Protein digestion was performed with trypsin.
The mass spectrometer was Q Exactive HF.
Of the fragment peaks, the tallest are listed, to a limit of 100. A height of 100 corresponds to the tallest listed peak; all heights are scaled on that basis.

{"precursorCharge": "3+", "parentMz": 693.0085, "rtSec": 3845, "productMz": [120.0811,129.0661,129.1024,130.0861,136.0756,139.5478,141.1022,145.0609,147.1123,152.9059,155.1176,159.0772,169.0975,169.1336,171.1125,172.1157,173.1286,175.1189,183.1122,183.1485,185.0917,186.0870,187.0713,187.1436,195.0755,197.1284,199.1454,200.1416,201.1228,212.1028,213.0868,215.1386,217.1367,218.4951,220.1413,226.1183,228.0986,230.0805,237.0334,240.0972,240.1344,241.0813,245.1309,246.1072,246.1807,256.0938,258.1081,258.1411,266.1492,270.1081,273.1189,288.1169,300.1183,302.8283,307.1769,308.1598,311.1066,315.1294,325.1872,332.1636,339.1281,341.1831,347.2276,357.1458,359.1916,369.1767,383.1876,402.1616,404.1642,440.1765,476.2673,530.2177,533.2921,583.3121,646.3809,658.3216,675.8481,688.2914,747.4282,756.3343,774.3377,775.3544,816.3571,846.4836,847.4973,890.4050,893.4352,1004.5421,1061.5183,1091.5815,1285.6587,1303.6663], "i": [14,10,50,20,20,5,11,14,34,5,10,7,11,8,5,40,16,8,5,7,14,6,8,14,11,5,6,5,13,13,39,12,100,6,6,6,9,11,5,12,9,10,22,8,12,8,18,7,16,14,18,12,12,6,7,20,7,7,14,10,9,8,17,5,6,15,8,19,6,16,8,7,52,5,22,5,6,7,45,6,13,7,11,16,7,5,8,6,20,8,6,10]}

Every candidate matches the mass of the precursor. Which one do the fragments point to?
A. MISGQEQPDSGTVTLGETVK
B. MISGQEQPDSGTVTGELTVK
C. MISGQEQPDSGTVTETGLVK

Choice A, MISGQEQPDSGTVTLGETVK.

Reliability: very strong, 99%
Ion assignments: y1-18 (129.1024), y1-17 (130.0861), y1 (147.1123), a2 (217.1367), internal SGT-18 (228.0986), b2 (245.1309), internal SGT (246.1072), y2 (246.1807), y5-18^2 (258.1411), internal GET-18 (270.1081), internal SGQ (273.1189), internal GET (288.1169), internal PDS (300.1183), internal GQE (315.1294), b3 (332.1636), y3 (347.2276), internal GTVT (359.1916), internal SGQE (402.1616), y4 (476.2673), y5 (533.2921), y6 (646.3809), y7 (747.4282), b7-18 (756.3343), b7 (774.3377), y8 (846.4836), y11 (1091.5815), y13-18 (1285.6587), y13 (1303.6663)